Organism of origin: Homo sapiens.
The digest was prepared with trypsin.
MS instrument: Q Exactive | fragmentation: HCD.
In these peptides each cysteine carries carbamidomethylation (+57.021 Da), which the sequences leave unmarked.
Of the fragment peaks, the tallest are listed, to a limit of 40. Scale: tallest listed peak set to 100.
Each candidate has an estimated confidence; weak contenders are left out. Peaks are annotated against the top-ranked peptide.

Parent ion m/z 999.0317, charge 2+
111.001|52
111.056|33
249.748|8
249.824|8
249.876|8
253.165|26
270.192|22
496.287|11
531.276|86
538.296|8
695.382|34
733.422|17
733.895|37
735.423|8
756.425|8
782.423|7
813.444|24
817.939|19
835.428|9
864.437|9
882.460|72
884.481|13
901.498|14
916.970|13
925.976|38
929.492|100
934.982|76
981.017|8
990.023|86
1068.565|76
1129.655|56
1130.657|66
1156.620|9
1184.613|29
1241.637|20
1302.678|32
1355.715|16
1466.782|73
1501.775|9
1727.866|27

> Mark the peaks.
m/z 531.276: y5
m/z 756.425: y7
m/z 813.444: y8
m/z 884.481: y9
m/z 1068.565: y11
m/z 1302.678: y13
m/z 1501.775: y15
m/z 1727.866: y17
m/z 864.437: y17++
m/z 270.192: b2
m/z 496.287: b4
m/z 695.382: b6
m/z 929.492: b8
m/z 1184.613: b11
m/z 1241.637: b12
m/z 1466.782: b14
m/z 733.895: b14++
m/z 782.423: b15++
m/z 817.939: b16++
m/z 882.460: b17++
m/z 925.976: b18++
m/z 253.165: b2-NH3
m/z 916.970: b18-H2O++
m/z 901.498: a8
m/z 1156.620: a11
m/z 990.023: precursor-H2O++
m/z 538.296: int PSAGPK

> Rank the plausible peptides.
LRPEAQPHPSAGPKPAESK
Confidence in the match: near certain, 99%

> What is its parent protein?
Tight junction protein 1 (TJP1, Q07157), residues 1171 to 1189.

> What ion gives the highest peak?
The annotation at m/z 929.492 is b8, which stands for the first 8 residues (LRPEAQPH), charge 1+.

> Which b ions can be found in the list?
b2, b4, b6, b8, b11, b12, b14, b15, b16, b17 and b18.